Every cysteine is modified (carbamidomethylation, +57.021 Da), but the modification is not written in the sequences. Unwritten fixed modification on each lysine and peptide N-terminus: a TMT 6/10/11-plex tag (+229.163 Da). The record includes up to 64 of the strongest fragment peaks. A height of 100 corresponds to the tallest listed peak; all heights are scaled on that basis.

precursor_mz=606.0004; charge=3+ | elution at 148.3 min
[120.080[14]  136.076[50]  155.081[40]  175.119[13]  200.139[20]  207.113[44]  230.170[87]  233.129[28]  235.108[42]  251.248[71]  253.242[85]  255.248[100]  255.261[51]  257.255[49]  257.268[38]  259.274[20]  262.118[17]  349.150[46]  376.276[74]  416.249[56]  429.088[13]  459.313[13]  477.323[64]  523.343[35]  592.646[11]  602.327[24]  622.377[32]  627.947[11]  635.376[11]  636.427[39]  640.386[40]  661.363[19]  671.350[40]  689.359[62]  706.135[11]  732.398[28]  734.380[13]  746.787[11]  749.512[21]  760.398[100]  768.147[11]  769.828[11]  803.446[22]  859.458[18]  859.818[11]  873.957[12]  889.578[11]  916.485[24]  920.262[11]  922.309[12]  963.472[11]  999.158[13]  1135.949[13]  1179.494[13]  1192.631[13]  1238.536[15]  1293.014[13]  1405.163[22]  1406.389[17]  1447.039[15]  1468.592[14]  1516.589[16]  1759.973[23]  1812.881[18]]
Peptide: WWSAVGPYYTK (firm)
Formula: C84[13C]8H128N16[15N]2O20; Calculated mass: 1814.9761 Da; Mass error: +1.8 ppm; Backbone bonds with an ion: 10 of 10; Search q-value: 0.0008; Species: Cyprinodon variegatus
Assigned peaks: 760.398 [b4], 230.170 [intact tag], 376.276 [y1], 477.323 [y2], 689.359 [b3], 416.249 [b1], 136.076 [imm(Y)], 640.386 [y3], 671.350 [b3-H2O], 622.377 [y3-H2O], 732.398 [a4], 602.327 [b2], 916.485 [b6], 803.446 [y4], 661.363 [a3], 859.458 [b5], 459.313 [y2-H2O]

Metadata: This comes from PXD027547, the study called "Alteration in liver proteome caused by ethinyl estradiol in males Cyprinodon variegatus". The sample was prepared from Cyprinodon variegatus. Recorded for this sample: run type: fraction series; material: liver; sex: male; TMT mix: 5 ethinyl estradiol 100 ng/L pools and 5 solvent control (DMSO) pools; time: 7 days exposure. Enzymatic digestion was performed using trypsin. The instrument used was LTQ Orbitrap Elite.